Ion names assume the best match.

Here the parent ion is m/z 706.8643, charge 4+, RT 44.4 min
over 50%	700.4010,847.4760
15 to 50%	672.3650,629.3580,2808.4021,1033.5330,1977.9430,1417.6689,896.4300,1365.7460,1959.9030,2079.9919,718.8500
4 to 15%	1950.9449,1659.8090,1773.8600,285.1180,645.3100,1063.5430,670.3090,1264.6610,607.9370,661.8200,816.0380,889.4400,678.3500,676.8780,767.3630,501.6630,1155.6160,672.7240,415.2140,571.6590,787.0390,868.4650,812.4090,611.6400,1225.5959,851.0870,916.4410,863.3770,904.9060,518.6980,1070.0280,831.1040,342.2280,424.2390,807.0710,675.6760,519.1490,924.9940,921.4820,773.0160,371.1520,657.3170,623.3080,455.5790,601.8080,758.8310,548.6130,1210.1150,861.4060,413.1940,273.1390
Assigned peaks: {"y6": 629.3580, "y7": 700.4010, "y8": 847.4760, "y8^2": 424.2390, "y9": 1033.5330, "b8": 670.3090, "b19^2": 896.4300, "b20": 1977.9430, "b16-18": 1417.6689, "b18-18": 1659.8090, "b19-18": 1773.8600, "b20-18": 1959.9030}
Top candidate: GPTASAGQLGATHSQALENWFANTPGLK
Conf.: 60%
Alternatives: something else, 40%

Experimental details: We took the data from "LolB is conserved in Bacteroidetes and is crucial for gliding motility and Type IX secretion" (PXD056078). Taxon: Flavobacterium johnsoniae. Proteolysis: trypsin. The mass spectrometer used for acquisition was timsTOF Pro.